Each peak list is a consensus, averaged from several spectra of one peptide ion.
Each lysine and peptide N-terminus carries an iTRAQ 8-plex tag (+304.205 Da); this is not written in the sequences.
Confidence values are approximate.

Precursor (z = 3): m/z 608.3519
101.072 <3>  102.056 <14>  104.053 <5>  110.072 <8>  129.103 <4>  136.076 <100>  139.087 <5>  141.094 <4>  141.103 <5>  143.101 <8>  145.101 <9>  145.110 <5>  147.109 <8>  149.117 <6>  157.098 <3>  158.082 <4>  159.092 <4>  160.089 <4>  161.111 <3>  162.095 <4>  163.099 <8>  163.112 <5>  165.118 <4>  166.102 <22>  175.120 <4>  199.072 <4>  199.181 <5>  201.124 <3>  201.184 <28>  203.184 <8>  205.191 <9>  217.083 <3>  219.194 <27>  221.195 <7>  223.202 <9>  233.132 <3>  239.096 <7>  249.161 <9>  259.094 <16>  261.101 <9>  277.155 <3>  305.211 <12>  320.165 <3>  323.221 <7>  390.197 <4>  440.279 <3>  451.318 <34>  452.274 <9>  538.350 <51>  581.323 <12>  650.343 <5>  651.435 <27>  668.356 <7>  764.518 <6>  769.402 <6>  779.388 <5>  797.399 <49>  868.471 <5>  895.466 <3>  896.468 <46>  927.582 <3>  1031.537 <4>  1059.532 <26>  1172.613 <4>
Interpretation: FESEVYILSK, near certain, 99%
Modified residues: only the fixed ones | Monoisotopic mass: 1822.0338 Da | Backbone bonds with an ion: 8 of 9
Marked peaks:
m/z 102.06: imm. E
m/z 136.08: imm. Y
m/z 199.07: internal-ES-H2O
m/z 201.12: internal-LS
m/z 217.08: internal-ES
m/z 249.16: internal-YI-CO
m/z 277.16: internal-YI
m/z 305.21: intact tag
m/z 451.32: y1
m/z 538.35: y2
m/z 581.32: b2
m/z 650.34: b3-H2O
m/z 651.44: y3
m/z 668.36: b3
m/z 764.52: y4
m/z 769.40: a4
m/z 779.39: b4-H2O
m/z 797.40: b4
m/z 868.47: a5
m/z 896.47: b5
m/z 927.58: y5
m/z 1031.54: a6
m/z 1059.53: b6
m/z 1172.61: b7

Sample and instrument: The sample originates from Escherichia coli. The experiment used HCD for fragmentation.